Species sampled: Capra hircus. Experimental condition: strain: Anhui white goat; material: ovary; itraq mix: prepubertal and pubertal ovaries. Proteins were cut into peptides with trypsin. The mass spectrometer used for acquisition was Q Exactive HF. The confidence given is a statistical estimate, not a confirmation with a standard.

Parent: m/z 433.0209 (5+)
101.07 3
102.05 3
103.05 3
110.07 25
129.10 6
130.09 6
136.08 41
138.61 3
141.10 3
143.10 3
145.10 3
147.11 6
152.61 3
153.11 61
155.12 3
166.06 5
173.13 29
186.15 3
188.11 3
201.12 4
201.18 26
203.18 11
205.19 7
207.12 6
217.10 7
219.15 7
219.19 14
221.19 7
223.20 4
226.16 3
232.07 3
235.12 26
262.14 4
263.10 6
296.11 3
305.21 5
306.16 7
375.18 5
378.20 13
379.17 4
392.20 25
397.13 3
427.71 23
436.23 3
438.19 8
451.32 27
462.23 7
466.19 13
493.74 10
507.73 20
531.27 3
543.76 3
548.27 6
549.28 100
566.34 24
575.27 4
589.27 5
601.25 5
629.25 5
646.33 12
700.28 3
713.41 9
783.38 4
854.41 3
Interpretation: [iTRAQ8plex]-EDPHAC[Carbamidomethyl]YATVFDK[iTRAQ8plex]
Confidence in the match: near certain
Alternatives: -
Modifications: an iTRAQ 8-plex tag on the N-terminus, carbamidomethylation on C6 and an iTRAQ 8-plex tag on K13
Mass error: -4.2 ppm
Explained intensity: 56%
Neutral mass: 2160.068 Da
Residues whose order the peaks leave open: E1-D2, A8-V10
Fragment matches: 102.05 -> immonium E, 110.07 -> immonium H, 136.08 -> immonium Y, 207.12 -> int(PH-CO), 226.16 -> y1++, 232.07 -> int(AC[Carbamidomethyl]), 235.12 -> int(PH), 263.10 -> int(FD), 305.21 -> tag ion, 306.16 -> int(PHA), 392.20 -> b4++, 427.71 -> b5++, 451.32 -> y1, 466.19 -> int(PHAC[Carbamidomethyl]), 507.73 -> b6++, 531.27 -> b2-H2O, 549.28 -> b2, 566.34 -> y2, 589.27 -> b7++, 629.25 -> int(PHAC[Carbamidomethyl]Y), 646.33 -> b3, 700.28 -> int(PHAC[Carbamidomethyl]YA), 713.41 -> y3, 783.38 -> b4, 854.41 -> b5